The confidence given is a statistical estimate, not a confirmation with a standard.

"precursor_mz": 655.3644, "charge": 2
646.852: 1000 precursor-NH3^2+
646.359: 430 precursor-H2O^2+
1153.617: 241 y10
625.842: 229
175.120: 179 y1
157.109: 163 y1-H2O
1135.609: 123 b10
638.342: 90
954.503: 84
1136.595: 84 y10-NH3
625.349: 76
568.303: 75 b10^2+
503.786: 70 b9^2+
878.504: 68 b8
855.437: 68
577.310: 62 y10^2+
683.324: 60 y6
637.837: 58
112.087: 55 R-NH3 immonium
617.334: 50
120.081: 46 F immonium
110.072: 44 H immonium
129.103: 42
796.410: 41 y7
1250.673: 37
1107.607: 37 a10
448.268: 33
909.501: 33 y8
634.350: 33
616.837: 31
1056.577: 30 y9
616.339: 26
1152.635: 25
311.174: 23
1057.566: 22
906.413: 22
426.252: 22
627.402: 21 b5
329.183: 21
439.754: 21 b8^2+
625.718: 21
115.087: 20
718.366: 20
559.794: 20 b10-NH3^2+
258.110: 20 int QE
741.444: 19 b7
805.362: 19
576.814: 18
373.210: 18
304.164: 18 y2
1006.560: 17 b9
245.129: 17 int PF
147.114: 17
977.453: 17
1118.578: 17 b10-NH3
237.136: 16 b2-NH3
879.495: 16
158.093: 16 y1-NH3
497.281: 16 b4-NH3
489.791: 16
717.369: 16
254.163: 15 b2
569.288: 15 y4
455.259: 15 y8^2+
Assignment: RPFLIGGHQER
Confidence: 99%
PTMs: none
Theoretical neutral mass: 1308.7051 Da
Mass error: +7.0 ppm
Protein match: Cysteine desulfurase (nifS, A0A4P6HKH4)
Protein positions: 221-231
Observed mass: 1308.714 Da
Peptide ends: one end was not made by the enzyme
Residues the ladder does not order: none

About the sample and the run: The protein sample was treated with trypsin for digestion. The instrument in this experiment was Orbitrap Exploris 480; ions were fragmented by HCD.